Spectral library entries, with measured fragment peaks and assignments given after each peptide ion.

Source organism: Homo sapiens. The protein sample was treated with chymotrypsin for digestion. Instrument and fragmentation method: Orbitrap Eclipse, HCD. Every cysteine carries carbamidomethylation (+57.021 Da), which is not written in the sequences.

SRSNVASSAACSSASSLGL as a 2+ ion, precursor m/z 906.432
```
133.043, 121 Imm-C(cam)
157.060, 61
159.076, 69 int AS
171.113, 95 y2-H2O
173.128, 145 int SL-CO
181.557, 183
181.576, 107
189.123, 185 y2
201.123, 160 int SL
228.098, 147
270.144, 114
297.118, 70
302.207, 133 y3
315.128, 93
317.090, 89
354.214, 77
382.210, 101
388.128, 113
421.711, 224 b9-H2O(2+)
422.206, 75 b9-NH3(2+)
430.716, 141 b9(2+)
445.215, 71 b4
466.232, 133 b10(2+)
500.745, 117
516.289, 140 a5
544.278, 310 b5
546.250, 143 b11(2+)
570.272, 95
587.331, 71
615.316, 390 b6
615.777, 114
624.276, 100 b13-H2O(2+)
645.307, 140
659.790, 161 b14-H2O(2+)
674.365, 80
702.351, 278 b7
738.314, 66
771.360, 81
789.388, 269 b8
790.374, 64
832.426, 230 a9
860.420, 481 b9
903.464, 195 a10
904.454, 87
931.460, 999 b10
1000.506, 121
1063.497, 189 a11
1091.489, 419 b11
1150.523, 193 a12
1151.541, 90
1160.529, 82
1178.523, 242 b12
1229.553, 82
1237.551, 133 a13
1247.534, 64 b13-H2O
1265.547, 276 b13
1308.602, 341 a14
1336.594, 319 b14
1395.637, 159
1423.625, 267 b15
1424.609, 109
1482.654, 171 a16
1492.644, 354 b16-H2O
1510.656, 271 b16
```
Est. probability: 0.99